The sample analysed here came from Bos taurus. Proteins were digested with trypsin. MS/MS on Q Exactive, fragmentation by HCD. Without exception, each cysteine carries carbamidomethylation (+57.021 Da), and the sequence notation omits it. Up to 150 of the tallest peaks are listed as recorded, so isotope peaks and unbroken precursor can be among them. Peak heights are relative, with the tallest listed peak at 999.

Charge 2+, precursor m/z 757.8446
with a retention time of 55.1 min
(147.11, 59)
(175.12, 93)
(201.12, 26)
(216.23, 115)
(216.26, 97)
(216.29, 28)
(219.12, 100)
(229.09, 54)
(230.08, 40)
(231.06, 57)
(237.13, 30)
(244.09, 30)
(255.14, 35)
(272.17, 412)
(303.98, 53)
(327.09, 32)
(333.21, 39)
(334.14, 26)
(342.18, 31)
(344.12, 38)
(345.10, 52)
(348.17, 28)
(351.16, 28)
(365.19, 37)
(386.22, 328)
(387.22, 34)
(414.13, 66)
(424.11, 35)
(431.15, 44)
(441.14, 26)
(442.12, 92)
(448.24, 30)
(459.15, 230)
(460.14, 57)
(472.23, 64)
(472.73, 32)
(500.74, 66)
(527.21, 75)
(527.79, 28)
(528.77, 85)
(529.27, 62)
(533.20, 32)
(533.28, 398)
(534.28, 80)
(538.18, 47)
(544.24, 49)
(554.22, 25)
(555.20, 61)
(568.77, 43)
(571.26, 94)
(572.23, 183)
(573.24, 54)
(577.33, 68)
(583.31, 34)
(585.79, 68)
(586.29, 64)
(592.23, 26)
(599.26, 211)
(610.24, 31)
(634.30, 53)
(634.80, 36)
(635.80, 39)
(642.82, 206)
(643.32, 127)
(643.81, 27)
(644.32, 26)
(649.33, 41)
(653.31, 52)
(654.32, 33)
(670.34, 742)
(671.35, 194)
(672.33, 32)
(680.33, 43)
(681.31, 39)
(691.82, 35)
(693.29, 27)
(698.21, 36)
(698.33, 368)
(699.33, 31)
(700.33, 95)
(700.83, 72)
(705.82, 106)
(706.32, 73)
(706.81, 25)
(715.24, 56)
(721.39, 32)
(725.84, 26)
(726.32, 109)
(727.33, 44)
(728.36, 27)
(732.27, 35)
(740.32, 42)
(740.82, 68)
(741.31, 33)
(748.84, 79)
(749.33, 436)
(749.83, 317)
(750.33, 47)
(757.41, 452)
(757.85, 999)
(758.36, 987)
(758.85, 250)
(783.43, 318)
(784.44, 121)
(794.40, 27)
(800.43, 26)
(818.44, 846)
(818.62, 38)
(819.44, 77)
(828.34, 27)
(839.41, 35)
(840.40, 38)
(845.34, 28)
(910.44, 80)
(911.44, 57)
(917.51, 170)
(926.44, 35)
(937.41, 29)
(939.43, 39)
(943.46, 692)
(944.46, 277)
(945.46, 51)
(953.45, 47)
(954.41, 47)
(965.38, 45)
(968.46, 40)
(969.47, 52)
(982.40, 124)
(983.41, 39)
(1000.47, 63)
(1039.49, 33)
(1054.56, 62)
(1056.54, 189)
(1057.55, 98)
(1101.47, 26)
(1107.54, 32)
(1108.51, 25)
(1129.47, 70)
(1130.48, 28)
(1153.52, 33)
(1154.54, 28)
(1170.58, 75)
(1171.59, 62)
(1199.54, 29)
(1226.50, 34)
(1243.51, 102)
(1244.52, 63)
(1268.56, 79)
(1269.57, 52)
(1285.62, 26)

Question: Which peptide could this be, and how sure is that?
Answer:
- DDNNLCLHFNPR, very strong, 99%

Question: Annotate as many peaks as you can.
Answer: 175.12 (y1+); 229.09 (int NN); 230.08 (int DN); 231.06 (b2+); 255.14 (y2-NH3+); 272.17 (y2+); 327.09 (b3-H2O+); 342.18 (int NNL); 344.12 (int DNN); 345.10 (b3+); 386.22 (y3+); 387.22 (y3+ iso1); 431.15 (a4+); 441.14 (b4-H2O+); 442.12 (b4-NH3+); 459.15 (b4+); 472.23 (y7++); 472.73 (y7++ iso1); 528.77 (y8++); 529.27 (y8++ iso1); 533.28 (y4+); 534.28 (y4+ iso1); 544.24 (a5+); 554.22 (b5-H2O+); 555.20 (b5-NH3+); 572.23 (b5+); 585.79 (y9++); 586.29 (y9++ iso1); 634.30 (y10-NH3++); 634.80 (y10-NH3++ iso1); 642.82 (y10++); 643.32 (y10++ iso1); 653.31 (y5-NH3+); 670.34 (y5+); 671.35 (y5+ iso1); 691.82 (y11-NH3++); 700.33 (y11++); 700.83 (y11++ iso1); 715.24 (b6-NH3+); 732.27 (b6+); 748.84 (parent-H2O++); 749.33 (parent-NH3++); 749.83 (parent-NH3++ iso1); 750.33 (parent-NH3++ iso2); 757.85 (parent++); 783.43 (y6+); 784.44 (y6+ iso1); 845.34 (b7+); 926.44 (y7-NH3+); 943.46 (y7+); 944.46 (y7+ iso1); 945.46 (y7+ iso2); 954.41 (a8+); 965.38 (b8-NH3+); 982.40 (b8+); 1056.54 (y8+); 1057.55 (y8+ iso1); 1101.47 (a9+); 1129.47 (b9+); 1170.58 (y9+); 1171.59 (y9+ iso1); 1226.50 (b10-NH3+); 1243.51 (b10+); 1244.52 (b10+ iso1)
Further peaks fit a co-eluting peptide: FADQHVPGSPFSVK (2+), giving 147.11 (y1+); 333.21 (y3+); 334.14 (b3+); 577.33 (y5+); 599.26 (b5+); 698.33 (b6+); 721.39 (y7+); 818.44 (y8+); 917.51 (y9+); 939.43 (b9+); 1054.56 (y10+)